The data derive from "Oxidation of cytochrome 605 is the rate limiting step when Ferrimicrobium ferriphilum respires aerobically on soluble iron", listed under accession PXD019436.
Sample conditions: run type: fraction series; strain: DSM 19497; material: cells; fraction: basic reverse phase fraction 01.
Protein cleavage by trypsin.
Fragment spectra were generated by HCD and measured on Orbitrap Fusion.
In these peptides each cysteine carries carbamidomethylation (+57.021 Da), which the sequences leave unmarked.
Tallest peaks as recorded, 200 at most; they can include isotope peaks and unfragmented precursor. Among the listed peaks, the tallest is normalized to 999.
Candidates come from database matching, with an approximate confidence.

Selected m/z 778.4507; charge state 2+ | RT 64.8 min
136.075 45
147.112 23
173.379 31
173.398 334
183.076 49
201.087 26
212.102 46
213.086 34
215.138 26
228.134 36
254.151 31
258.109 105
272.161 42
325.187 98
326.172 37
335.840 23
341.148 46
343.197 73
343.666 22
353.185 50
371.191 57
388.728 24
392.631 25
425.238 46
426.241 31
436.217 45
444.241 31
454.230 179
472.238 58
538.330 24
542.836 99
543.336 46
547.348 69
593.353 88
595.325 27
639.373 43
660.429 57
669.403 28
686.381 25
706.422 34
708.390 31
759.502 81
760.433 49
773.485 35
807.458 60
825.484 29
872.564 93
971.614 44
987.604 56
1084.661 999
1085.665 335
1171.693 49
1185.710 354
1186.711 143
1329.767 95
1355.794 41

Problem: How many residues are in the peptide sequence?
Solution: The peptide is 15 residues long.

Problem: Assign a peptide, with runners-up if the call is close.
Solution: EAGLTPDIVLTSVLK
Confidence in the match: 0.99
Other candidates: none close

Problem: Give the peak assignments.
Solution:
y1	147.11
b2-H2O	183.08
b2	201.09
internal-PD	213.09
internal-LT	215.14
internal-GLT-H2O	254.15
b3	258.11
internal-GLT	272.16
internal-PDI	326.17
a4	343.20
b4-H2O	353.19
b4	371.19
internal-PDIV	425.24
b5-H2O	454.23
b5	472.24
y10(2+)	542.84
y10(2+) M+1	543.34
y5	547.35
y11(2+)	593.35
internal-PDIVLT	639.37
y6	660.43
y13-H2O(2+)	669.40
y7	759.50
y8	872.56
y9	987.60
y10	1084.66
y10 M+1	1085.67
y11	1185.71
y11 M+1	1186.71
y13	1355.79